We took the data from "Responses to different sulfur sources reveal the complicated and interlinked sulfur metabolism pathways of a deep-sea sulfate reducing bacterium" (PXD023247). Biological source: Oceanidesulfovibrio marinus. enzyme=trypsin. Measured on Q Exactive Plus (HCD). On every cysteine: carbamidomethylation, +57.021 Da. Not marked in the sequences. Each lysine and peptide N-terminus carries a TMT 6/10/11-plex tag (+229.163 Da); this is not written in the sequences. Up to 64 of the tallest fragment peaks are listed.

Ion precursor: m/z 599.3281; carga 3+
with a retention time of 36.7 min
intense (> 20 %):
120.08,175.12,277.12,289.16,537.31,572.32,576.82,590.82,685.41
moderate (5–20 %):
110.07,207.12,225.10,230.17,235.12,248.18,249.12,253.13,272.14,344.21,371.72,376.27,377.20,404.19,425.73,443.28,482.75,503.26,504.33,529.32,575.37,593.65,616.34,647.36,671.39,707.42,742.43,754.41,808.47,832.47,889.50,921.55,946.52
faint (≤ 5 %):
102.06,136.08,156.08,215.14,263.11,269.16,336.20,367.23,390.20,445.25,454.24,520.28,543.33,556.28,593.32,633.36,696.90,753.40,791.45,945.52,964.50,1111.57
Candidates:
* NVEIFGGPHLVN[+0.9840]NR: 99%
Mods: deamidation on N12
Formula: C77[13C]4H127N22[15N]O23
Monoisotopic mass: 1794.9580 Da
Precursor error: +2.5 ppm
Matched intensity: 65%
Cleavages seen: 13 of 13
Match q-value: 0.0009
Measured neutral mass: 1794.962 Da
Order not fixed by the main ion series: none
Fragment ions:
| m/z | ion |
|---|---|
| 175.12 | y1 |
| 289.16 | y2 |
| 404.19 | y3 |
| 503.26 | y4 |
| 616.34 | y5 |
| 753.40 | y6 |
| 377.20 | y6++ |
| 425.73 | y7++ |
| 454.24 | y8++ |
| 964.50 | y9 |
| 482.75 | y9++ |
| 1111.57 | y10 |
| 556.28 | y10++ |
| 344.21 | b1 |
| 443.28 | b2 |
| 572.32 | b3 |
| 685.41 | b4 |
| 889.50 | b6 |
| 946.52 | b7 |
| 590.82 | b9++ |
| 647.36 | b10++ |
| 696.90 | b11++ |
| 754.41 | b12++ |
| 272.14 | y2-NH3 |
| 593.32 | parent-H2O+++ |
| 593.65 | parent-NH3+++ |
| 207.12 | internal-PH-CO |
| 235.12 | internal-PH |
| 390.20 | internal-EIF |
| 102.06 | Imm-E |
| 110.07 | Imm-H |
| 120.08 | Imm-F |
| 230.17 | whole tag |